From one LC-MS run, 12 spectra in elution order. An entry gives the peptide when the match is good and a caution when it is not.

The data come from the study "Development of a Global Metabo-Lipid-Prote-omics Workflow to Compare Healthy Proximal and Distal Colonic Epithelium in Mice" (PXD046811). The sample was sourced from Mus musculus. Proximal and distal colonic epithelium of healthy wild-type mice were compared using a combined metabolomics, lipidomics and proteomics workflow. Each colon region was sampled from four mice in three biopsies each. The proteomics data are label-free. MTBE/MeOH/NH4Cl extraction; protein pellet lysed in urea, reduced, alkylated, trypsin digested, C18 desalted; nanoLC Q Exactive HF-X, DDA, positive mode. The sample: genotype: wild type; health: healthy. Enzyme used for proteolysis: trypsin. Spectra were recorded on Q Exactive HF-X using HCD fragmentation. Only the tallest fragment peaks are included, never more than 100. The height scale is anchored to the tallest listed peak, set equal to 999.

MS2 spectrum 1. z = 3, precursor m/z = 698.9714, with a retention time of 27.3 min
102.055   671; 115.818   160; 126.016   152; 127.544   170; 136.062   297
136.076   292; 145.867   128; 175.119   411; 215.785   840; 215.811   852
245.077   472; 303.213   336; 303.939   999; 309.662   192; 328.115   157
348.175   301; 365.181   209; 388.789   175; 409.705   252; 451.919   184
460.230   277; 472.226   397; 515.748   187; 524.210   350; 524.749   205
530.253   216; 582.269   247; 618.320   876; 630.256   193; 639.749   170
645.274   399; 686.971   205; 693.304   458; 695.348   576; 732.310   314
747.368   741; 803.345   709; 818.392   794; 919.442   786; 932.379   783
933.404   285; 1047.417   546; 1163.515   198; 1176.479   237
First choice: RMQNDSAEN(deam)ETAEGEEKR (very high)
Elemental formula: C80H131N27O37S
Error: +0.2 ppm
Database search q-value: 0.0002
From protein: Caldesmon 1 (Cald1, E9QA15)
Position in protein: 136-153
Peak annotations: 102.055 [immonium E], 136.062 [b2-NH3++], 175.119 [y1], 245.077 [EN(deam) internal], 303.213 [y2], 309.662 [y5++], 365.181 [y6-H2O++], 409.705 [y7++], 460.230 [y8++], 515.748 [y9-H2O++], 524.210 [b9++], 524.749 [y9++], 530.253 [b4], 582.269 [y10++], 618.320 [y5], 630.256 [b11-H2O++], 645.274 [b5], 693.304 [precursor-NH3+++], 732.310 [b6], 747.368 [y6], 803.345 [b7], 818.392 [y7], 919.442 [y8], 932.379 [b8], 1047.417 [b9], 1163.515 [y10], 1176.479 [b10]

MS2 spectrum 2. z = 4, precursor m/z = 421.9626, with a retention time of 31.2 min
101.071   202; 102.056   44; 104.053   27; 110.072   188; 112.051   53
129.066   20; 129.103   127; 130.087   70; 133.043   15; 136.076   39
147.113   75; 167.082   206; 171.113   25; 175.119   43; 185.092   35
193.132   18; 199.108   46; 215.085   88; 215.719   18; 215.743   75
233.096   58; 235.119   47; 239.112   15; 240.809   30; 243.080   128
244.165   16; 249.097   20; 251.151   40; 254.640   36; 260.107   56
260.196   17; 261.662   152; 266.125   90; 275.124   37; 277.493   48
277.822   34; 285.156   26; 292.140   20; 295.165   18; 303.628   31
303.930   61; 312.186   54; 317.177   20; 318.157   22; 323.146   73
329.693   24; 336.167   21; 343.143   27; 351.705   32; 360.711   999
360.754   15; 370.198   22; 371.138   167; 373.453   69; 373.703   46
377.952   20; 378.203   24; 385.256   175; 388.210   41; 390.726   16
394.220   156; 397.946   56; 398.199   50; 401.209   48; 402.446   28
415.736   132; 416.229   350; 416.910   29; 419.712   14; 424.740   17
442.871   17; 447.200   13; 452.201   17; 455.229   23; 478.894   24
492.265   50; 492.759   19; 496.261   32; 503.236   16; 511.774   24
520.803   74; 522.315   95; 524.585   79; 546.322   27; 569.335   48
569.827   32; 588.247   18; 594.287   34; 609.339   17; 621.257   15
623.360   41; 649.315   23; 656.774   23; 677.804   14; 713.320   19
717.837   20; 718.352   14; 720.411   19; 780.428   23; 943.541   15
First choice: IHHLDEC(cam)PHSQALK (moderate)
Peak annotations: 101.071 [immonium Q], 102.056 [immonium E], 110.072 [immonium H], 129.103 [y1-H2O], 130.087 [y1-NH3], 133.043 [immonium C(cam)], 147.113 [y1], 251.151 [b2], 260.196 [y2], 370.198 [b3-H2O], 388.210 [b3], 390.726 [y7++], 452.201 [b11+++], 478.894 [y12+++], 524.585 [y13+++], 546.322 [y5], 649.315 [y11++], 677.804 [b11++], 713.320 [b12++], 717.837 [y12++], 780.428 [y7]

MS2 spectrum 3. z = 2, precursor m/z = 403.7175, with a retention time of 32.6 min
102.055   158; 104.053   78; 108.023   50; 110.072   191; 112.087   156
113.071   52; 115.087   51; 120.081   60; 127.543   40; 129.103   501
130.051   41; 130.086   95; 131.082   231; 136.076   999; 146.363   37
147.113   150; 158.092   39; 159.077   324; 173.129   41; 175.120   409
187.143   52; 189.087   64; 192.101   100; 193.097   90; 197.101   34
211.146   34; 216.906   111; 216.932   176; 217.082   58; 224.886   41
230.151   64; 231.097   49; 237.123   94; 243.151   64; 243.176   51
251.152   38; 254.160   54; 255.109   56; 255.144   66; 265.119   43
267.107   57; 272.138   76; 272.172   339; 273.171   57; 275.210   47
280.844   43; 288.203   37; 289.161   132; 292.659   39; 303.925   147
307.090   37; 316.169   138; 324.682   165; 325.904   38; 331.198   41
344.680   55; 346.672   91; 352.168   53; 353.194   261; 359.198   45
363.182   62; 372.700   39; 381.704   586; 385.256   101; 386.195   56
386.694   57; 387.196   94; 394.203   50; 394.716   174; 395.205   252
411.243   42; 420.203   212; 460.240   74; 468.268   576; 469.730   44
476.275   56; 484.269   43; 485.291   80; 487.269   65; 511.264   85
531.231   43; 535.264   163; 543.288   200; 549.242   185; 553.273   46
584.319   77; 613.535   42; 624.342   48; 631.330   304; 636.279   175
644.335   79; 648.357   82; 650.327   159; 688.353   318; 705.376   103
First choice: TGYGRPR (high)
Elemental formula: C34H55N13O10
Error: +1.2 ppm
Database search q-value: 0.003
From protein: Transgelin (Tagln, P37804)
Position in protein: 191-197
Termini: one end was not made by the enzyme
Peak annotations: 112.087 [immonium R-NH3], 131.082 [a2], 136.076 [immonium Y], 158.092 [y1-NH3], 159.077 [b2], 175.120 [y1], 243.151 [y4++], 254.160 [y2-H2O], 255.144 [y2-NH3], 272.172 [y2], 316.169 [y5-NH3++], 324.682 [y5++], 344.680 [y6-NH3++], 353.194 [y6++], 394.716 [precursor-H2O++], 395.205 [precursor-NH3++], 411.243 [y3-NH3], 468.268 [y4-NH3], 485.291 [y4], 535.264 [b5], 631.330 [y5-NH3], 648.357 [y5], 688.353 [y6-NH3], 705.376 [y6]

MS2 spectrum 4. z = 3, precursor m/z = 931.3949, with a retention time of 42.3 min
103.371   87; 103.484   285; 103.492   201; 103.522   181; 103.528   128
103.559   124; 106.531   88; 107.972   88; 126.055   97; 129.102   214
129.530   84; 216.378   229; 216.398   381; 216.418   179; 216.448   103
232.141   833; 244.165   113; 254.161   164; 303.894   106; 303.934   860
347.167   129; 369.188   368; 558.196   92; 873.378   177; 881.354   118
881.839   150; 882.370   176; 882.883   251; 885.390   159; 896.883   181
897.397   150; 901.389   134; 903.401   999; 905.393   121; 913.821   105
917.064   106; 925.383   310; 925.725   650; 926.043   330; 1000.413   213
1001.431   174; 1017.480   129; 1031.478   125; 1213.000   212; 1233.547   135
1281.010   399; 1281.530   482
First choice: RPDGEGC(cam)IDENEC(cam)QTKPGIC(cam)EN(deam)GR (high)
Elemental formula: C108H174N36O45S3
Error: +1.2 ppm
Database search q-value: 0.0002
From protein: Fibrillin-1 (Fbn1, Q61554)
Position in protein: 2285-2308
Peak annotations: 232.141 [y2], 254.161 [b2], 347.167 [y3], 369.188 [b3], 881.354 [b15++], 885.390 [b8], 896.883 [y15++], 903.401 [y8], 925.383 [precursor-H2O+++], 925.725 [precursor-NH3+++], 1000.413 [b9], 1281.010 [b22++]

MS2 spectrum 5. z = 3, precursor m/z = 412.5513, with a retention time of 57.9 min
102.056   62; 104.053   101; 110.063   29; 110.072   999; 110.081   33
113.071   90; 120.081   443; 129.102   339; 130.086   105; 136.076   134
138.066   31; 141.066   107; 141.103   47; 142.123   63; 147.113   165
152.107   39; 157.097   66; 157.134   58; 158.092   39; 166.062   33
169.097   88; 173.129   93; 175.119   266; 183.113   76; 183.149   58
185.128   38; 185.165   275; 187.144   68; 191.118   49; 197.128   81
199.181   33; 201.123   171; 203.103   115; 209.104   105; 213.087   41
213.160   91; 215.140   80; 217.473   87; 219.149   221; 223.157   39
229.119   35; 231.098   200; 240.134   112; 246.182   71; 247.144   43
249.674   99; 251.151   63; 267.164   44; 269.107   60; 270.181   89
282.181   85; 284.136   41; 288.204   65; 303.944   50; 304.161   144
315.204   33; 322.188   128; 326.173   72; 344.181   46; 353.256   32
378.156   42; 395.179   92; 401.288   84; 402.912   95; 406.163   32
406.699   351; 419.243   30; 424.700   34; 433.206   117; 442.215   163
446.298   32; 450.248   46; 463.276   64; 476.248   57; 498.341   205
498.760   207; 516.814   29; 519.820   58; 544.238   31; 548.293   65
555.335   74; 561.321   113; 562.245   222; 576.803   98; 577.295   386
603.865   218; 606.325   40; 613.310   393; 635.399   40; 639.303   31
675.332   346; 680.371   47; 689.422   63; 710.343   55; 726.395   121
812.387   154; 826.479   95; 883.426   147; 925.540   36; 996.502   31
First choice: T(-h2o)GVLAHLEEER (high)
Elemental formula: C53H86N16O18
Error: +1.2 ppm
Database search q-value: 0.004
From protein: Myosin-11 (Myh11, O08638)
Position in protein: 772-782
Peak annotations: 102.056 [immonium E], 110.072 [immonium H], 113.071 [a2], 141.066 [b2], 158.092 [y1-NH3], 175.119 [y1], 240.134 [b3], 270.181 [GVL internal], 304.161 [y2], 322.188 [LAH internal], 406.699 [y6++], 433.206 [y3], 442.215 [y7++], 498.760 [y8++], 544.238 [y4-H2O], 548.293 [y9++], 561.321 [b6], 562.245 [y4], 576.803 [y10++], 675.332 [y5], 812.387 [y6], 883.426 [y7], 996.502 [y8]

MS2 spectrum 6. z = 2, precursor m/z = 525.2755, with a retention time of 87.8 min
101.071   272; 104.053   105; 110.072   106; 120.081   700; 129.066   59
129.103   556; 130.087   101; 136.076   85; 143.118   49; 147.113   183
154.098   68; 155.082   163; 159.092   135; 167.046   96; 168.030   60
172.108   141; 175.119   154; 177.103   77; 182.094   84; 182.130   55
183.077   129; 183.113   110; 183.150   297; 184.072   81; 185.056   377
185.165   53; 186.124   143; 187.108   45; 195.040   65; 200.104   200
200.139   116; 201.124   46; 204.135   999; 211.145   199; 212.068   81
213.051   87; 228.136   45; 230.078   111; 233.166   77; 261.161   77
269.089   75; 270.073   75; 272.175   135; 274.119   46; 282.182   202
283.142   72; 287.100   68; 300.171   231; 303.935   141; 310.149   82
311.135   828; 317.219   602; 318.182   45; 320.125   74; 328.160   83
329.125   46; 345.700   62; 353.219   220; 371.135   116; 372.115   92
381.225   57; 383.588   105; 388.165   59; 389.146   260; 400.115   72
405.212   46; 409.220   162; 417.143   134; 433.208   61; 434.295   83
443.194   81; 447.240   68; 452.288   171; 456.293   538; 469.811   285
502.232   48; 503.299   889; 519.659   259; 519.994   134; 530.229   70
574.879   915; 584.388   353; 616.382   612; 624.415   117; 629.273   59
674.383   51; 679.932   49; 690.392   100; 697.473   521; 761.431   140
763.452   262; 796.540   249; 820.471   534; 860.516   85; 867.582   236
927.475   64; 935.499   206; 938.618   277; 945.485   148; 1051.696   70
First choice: NN(deam)GFIWIGK (very high)
Elemental formula: C50H72N12O13
Error: +2.2 ppm
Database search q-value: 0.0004
From protein: Scinderin (Scin, Q60604)
Position in protein: 548-556
Peak annotations: 120.081 [immonium F], 129.103 [y1-H2O], 130.087 [y1-NH3], 147.113 [y1], 159.092 [immonium W], 186.124 [y2-H2O], 187.108 [y2-NH3], 204.135 [y2], 212.068 [b2-H2O], 213.051 [b2-NH3], 230.078 [b2], 269.089 [b3-H2O], 270.073 [b3-NH3], 287.100 [b3], 317.219 [y3], 318.182 [GFI internal], 320.125 [N(deam)GF internal], 417.143 [b4-NH3], 433.208 [N(deam)GFI internal], 447.240 [FIW internal], 503.299 [y4], 530.229 [b5-NH3], 616.382 [y5], 763.452 [y6], 820.471 [y7], 935.499 [y8]

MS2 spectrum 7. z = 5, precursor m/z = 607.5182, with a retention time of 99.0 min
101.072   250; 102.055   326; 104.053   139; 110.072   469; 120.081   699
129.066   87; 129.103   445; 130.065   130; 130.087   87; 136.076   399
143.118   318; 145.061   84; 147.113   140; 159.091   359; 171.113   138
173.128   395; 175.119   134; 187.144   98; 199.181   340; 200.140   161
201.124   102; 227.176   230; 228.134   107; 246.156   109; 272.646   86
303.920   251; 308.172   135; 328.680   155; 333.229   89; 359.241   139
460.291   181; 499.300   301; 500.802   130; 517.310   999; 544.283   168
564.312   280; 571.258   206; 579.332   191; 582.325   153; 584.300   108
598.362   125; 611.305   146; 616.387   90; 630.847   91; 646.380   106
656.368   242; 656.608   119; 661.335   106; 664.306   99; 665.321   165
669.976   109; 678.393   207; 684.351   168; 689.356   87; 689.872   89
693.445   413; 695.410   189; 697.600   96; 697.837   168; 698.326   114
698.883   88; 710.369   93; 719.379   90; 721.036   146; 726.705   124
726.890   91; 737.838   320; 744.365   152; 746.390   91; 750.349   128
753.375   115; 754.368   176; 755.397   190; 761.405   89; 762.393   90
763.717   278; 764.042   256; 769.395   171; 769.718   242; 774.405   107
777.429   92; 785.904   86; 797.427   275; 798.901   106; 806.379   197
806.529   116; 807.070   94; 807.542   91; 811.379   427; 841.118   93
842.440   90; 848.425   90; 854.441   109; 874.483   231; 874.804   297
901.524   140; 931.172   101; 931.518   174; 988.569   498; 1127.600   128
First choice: GIHSLAVVLMHSYTWAQHEQQVGTLAR picked at isotope +1 (very high)
Elemental formula: C135H210N40O38S
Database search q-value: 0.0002
From protein: 5-oxoprolinase (Oplah, Q8K010)
Position in protein: 183-209
Peak annotations: 101.072 [immonium Q], 102.055 [immonium E], 104.053 [immonium M], 110.072 [immonium H], 136.076 [immonium Y], 143.118 [a2], 159.091 [immonium W], 171.113 [b2], 175.119 [y1], 246.156 [y2], 308.172 [b3], 359.241 [y3], 460.291 [y4], 499.300 [y5-H2O], 517.310 [y5], 579.332 [b6], 598.362 [y6-H2O], 616.387 [y6], 678.393 [b7], 721.036 [b19+++], 746.390 [b14-H2O++], 753.375 [y13-H2O++], 755.397 [b14++], 762.393 [y13++], 763.717 [b20+++], 842.440 [y22+++], 848.425 [b15++]

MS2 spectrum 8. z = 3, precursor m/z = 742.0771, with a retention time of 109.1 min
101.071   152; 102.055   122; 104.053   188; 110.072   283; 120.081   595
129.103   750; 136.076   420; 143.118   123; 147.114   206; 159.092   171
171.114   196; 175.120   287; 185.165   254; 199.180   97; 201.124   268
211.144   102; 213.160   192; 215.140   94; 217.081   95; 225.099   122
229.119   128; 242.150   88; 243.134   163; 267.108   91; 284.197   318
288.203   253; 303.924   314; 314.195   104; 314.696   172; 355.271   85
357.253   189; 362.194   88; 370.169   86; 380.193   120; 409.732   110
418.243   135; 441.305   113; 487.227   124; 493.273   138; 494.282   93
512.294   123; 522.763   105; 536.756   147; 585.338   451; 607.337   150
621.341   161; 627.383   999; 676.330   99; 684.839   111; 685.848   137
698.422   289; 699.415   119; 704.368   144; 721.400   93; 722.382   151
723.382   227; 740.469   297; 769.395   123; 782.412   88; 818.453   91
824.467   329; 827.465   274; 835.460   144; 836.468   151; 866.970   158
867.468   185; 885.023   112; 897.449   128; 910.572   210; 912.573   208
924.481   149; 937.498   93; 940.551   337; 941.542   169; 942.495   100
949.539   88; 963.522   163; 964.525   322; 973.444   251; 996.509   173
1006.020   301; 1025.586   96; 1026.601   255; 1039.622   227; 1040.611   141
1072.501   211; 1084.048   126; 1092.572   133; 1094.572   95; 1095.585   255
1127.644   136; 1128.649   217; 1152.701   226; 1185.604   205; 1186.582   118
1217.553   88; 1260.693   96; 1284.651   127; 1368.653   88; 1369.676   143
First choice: KSDFNGLN(-nh3)NVLVIELGGNPLK (very low) or KSDFNGLNN(-nh3)VLVIELGGNPLK (very low) or KSDFN(-nh3)GLNNVLVIELGGNPLK (very low)
Peak annotations under the best match: 102.055 [immonium E], 120.081 [immonium F], 129.103 [y1-H2O], 147.114 [y1], 357.253 [y3], 487.227 [b9++], 536.756 [b10++], 585.338 [y6], 698.422 [y7], 827.465 [y8], 940.551 [y9], 973.444 [b9], 1039.622 [y10], 1072.501 [b10], 1152.701 [y11], 1185.604 [b11], 1284.651 [b12]

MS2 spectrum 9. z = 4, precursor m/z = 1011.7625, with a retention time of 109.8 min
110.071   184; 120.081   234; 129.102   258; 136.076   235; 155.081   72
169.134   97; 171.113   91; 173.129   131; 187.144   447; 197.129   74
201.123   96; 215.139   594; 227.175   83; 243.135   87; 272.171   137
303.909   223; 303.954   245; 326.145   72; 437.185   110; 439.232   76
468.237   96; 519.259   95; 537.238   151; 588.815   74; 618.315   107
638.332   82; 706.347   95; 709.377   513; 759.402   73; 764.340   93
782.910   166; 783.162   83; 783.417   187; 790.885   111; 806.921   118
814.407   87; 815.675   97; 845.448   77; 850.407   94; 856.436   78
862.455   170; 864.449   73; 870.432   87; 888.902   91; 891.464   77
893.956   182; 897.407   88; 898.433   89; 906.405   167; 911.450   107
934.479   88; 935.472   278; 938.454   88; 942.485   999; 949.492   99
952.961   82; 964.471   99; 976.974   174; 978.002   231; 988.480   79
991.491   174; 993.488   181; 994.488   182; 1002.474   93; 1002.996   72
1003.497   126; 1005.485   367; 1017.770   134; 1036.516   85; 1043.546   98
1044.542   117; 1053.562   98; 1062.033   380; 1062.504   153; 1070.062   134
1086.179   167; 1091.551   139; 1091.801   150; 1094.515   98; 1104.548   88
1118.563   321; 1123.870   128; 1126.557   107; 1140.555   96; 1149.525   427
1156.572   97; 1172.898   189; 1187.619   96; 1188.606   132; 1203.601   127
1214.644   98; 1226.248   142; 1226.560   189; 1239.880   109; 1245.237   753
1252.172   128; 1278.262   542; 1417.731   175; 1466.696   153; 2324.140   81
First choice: GGHTSVVC(cam)YLLDYPNNLLAAPPPDVTQLTPPSHDLNR picked at isotope +2 (low) or GGHTSVVC(cam)YLLDYPN(deam)NLLAAPPPDVTQLTPPSHDLNR picked at isotope +1 (very low) or GGHTSVVC(cam)YLLDYPNN(deam)LLAAPPPDVTQLTPPSHDLNR picked at isotope +1 (very low)
Peak annotations under the best match: 110.071 [immonium H], 136.076 [immonium Y], 468.237 [y8++], 638.332 [b7], 893.956 [y16++], 935.472 [y8], 942.485 [y17++], 978.002 [y18++], 1036.516 [y9], 1070.062 [y20++]

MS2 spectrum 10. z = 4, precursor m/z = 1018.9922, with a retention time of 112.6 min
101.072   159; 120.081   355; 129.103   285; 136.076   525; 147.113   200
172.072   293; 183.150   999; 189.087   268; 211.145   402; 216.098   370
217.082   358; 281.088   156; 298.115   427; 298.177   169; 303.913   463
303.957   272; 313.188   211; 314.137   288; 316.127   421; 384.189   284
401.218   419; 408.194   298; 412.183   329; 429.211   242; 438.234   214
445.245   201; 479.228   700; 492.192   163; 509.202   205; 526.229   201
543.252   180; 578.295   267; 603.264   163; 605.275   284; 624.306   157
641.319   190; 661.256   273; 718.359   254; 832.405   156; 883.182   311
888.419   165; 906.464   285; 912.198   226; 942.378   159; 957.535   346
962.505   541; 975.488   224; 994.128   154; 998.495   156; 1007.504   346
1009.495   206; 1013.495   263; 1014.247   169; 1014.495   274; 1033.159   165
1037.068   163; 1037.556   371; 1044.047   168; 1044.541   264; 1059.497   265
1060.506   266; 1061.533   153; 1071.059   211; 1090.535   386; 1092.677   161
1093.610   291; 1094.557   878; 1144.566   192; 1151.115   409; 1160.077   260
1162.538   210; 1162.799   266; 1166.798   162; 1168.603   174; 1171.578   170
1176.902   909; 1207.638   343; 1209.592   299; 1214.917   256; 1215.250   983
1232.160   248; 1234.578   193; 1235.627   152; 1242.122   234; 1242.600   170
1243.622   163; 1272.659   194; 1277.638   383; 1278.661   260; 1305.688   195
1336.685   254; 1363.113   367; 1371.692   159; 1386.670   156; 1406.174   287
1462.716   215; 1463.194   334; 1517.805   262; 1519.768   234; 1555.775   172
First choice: NGSGINPYC(cam)ALIEEAYGLDKIEFLQSHENQEIYQK picked at isotope +2 (high)
Elemental formula: C180H272N46O60S
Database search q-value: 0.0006
From protein: Importin subunit alpha-5 (Kpna1, Q60960)
Position in protein: 461-495
Peak annotations: 101.072 [immonium Q], 120.081 [immonium F], 129.103 [y1-H2O], 136.076 [immonium Y], 147.113 [y1], 172.072 [b2], 298.115 [b4-H2O], 316.127 [b4], 412.183 [b5-NH3], 429.211 [b5], 438.234 [y3], 492.192 [PYC(cam)A internal], 526.229 [b6-NH3], 543.252 [b6], 605.275 [PYC(cam)AL internal], 718.359 [PYC(cam)ALI internal], 832.405 [y13++], 888.419 [y14-NH3++], 975.488 [y24+++], 1007.504 [b27+++], 1014.247 [precursor-NH3++++], 1014.495 [precursor-NH3++++ isotope], 1144.566 [y28+++], 1160.077 [y19++], 1176.902 [y29+++], 1214.917 [y30+++], 1215.250 [y30+++ isotope], 1242.600 [b12-H2O], 1406.174 [y23++], 1462.716 [y24++]

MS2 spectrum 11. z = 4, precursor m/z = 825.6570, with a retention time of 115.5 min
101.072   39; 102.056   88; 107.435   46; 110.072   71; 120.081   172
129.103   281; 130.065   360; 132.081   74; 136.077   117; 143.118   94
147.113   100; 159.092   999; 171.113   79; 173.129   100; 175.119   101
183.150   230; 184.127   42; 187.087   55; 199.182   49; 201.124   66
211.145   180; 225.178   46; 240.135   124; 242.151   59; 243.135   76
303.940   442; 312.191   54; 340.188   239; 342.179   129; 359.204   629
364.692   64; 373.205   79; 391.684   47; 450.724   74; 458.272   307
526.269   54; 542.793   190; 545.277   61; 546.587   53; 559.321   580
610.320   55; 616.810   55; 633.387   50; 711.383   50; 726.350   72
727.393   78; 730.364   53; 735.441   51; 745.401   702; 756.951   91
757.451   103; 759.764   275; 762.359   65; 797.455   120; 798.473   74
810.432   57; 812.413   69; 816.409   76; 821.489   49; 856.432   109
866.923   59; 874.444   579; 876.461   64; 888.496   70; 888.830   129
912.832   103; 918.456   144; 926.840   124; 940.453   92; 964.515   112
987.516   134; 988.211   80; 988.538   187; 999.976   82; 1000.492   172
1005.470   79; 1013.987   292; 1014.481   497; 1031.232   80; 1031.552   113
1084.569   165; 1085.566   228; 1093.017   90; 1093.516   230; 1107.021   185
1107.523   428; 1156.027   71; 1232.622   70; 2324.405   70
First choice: AVEKFGEENIEVYHSFFWPLEWTVPSR picked at isotope +3 (moderate) or AVEKFGEEN(deam)IEVYHSFFWPLEWTVPSR picked at isotope +2 (very low)
From protein: Thioredoxin reductase 1, cytoplasmic (Txnrd1, Q9JMH6)
Position in protein: 504-530
Peak annotations under the best match: 102.056 [immonium E], 110.072 [immonium H], 120.081 [immonium F], 136.077 [immonium Y], 143.118 [a2], 159.092 [immonium W], 171.113 [b2], 173.129 [TV-CO internal], 175.119 [y1], 183.150 [PL-CO internal], 201.124 [TV internal], 211.145 [PL internal], 243.135 [IE internal], 340.188 [PLE internal], 342.179 [y3-NH3], 359.204 [y3], 364.692 [y6-NH3++], 373.205 [y6++], 458.272 [y4], 526.269 [WPLE internal], 542.793 [y9++], 559.321 [y5], 727.393 [y6-H2O], 745.401 [y6], 856.432 [y7-H2O], 866.923 [b15++], 874.444 [y7], 940.453 [b16++], 987.516 [y8], 1005.470 [b17-NH3++], 1013.987 [b17++], 1014.481 [b17++ isotope], 1084.569 [y9], 1085.566 [y9 isotope], 1107.021 [b18++], 1107.523 [b18++ isotope]

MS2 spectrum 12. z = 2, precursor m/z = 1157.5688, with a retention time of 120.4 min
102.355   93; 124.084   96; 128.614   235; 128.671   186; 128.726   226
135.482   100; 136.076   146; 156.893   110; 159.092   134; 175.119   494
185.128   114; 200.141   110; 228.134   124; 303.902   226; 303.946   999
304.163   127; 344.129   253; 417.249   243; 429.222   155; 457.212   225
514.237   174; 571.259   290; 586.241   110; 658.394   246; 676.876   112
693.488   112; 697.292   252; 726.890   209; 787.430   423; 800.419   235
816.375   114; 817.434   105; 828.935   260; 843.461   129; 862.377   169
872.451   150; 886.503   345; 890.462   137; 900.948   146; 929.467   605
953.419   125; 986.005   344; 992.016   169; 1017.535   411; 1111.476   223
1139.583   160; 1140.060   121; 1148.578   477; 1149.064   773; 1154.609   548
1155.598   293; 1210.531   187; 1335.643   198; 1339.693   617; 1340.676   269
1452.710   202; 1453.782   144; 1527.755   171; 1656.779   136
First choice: C(pyrocam)TVIGGSGFLGQHMVEQLLER (moderate)
Peak annotations: 175.119 [y1], 228.134 [IGG internal], 304.163 [y2], 344.129 [b3], 417.249 [y3], 429.222 [a4], 457.212 [b4], 514.237 [b5], 571.259 [b6], 658.394 [y5], 697.292 [b8-H2O], 726.890 [y12++], 787.430 [y6], 800.419 [y13++], 828.935 [y14++], 862.377 [b9], 872.451 [y15++], 886.503 [y7], 900.948 [y16++], 929.467 [y17++], 986.005 [y18++], 1017.535 [y8], 1148.578 [precursor-H2O++], 1149.064 [precursor-NH3++], 1154.609 [y9], 1339.693 [y11], 1656.779 [b16]